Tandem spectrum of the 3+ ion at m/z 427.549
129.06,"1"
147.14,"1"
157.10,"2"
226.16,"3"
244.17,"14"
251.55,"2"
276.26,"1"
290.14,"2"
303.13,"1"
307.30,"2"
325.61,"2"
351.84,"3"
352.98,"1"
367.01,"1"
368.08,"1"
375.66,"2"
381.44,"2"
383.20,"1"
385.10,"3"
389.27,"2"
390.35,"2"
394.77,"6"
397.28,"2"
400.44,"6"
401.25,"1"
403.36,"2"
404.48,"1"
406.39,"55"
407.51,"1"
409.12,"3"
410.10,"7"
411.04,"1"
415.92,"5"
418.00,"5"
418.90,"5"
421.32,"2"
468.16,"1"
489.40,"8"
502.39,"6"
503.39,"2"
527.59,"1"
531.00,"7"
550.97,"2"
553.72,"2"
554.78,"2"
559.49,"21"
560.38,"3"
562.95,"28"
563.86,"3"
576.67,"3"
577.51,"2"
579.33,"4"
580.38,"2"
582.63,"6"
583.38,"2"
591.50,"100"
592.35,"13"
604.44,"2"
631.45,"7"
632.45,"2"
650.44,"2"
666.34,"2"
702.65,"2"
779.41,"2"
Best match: VGM[Oxidation]M[Oxidation]QAEVQKK [0.99]
PTMs: oxidation on M3 and oxidation on M4
Molecular formula: C52H93N15O18S2
Monoisotopic mass: 1279.6264 Da
Share of listed intensity explained: 44%
Bond coverage: 8 of 10
Neutral mass: 1279.625 Da
Annotation:
591.50 → y10++
562.95 → y9++
489.40 → y8++
631.45 → y5
502.39 → y4
415.92 → y7++
579.33 → b5
351.84 → y6++
403.36 → y3
779.41 → b7
632.45 → y5 isotope
503.39 → y4 isotope
580.38 → b5 isotope

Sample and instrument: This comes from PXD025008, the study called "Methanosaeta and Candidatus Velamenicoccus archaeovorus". Sample conditions: run type: fraction series; organism: Methanosaeta and Candidatus Velamenicoccus archaeovorus (enrichment culture); material: cells; medium: methanogenic medium with limonene as carbon source; fraction: gel slice 10. Digest: trypsin. Recorded with CID fragmentation (instrument: LTQ Orbitrap Velos). Fragment m/z values are accurate only to about 0.5.